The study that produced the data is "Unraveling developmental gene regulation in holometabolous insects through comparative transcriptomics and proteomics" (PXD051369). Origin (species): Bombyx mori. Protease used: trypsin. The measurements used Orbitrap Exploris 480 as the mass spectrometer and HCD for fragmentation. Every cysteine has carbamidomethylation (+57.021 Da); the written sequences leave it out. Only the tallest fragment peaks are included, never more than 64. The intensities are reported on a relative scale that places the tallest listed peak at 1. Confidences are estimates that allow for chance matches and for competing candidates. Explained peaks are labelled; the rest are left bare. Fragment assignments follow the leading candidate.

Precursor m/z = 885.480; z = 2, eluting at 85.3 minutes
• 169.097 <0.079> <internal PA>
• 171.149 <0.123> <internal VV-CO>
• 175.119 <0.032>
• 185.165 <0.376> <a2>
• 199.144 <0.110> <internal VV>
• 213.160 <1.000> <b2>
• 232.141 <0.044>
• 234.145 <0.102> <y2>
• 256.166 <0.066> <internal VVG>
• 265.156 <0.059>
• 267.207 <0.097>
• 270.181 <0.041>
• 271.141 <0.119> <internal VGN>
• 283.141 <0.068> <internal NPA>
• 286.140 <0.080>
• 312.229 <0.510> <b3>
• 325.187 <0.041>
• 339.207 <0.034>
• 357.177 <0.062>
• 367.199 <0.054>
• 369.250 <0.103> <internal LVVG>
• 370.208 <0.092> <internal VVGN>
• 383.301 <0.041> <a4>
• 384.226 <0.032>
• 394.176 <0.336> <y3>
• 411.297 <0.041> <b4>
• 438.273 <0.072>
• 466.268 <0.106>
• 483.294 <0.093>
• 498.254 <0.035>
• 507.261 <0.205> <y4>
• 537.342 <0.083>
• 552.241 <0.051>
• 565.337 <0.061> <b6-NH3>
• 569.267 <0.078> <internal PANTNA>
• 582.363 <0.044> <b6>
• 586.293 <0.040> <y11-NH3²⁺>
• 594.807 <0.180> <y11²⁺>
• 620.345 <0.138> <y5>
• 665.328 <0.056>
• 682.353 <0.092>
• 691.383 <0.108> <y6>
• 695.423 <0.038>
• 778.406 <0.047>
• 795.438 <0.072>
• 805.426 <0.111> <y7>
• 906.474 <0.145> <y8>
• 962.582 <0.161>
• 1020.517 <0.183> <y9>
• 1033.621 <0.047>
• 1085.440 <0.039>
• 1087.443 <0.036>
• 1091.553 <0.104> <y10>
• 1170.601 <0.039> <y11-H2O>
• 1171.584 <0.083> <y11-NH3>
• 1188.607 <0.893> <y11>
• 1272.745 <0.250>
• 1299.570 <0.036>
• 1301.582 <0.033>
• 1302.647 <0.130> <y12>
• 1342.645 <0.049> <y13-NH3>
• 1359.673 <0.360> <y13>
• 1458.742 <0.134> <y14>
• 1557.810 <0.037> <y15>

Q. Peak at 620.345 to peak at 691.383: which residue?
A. Observed 71.038, residue mass 71.037, matched to alanine (A).

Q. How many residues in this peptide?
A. Number of residues: 17.

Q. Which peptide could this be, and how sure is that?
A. VLVVGNPANTNALICSK
Match probability: 99%
Not ruled out: none found

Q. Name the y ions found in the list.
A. y2, y3, y4, y5, y6, y7, y8, y9, y10, y11, y12, y13, y14 and y15.

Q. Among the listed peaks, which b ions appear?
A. b2, b3, b4 and b6.

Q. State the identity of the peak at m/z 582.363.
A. m/z 582.363 represents b6, namely the first 6 residues (VLVVGN), charge 1+.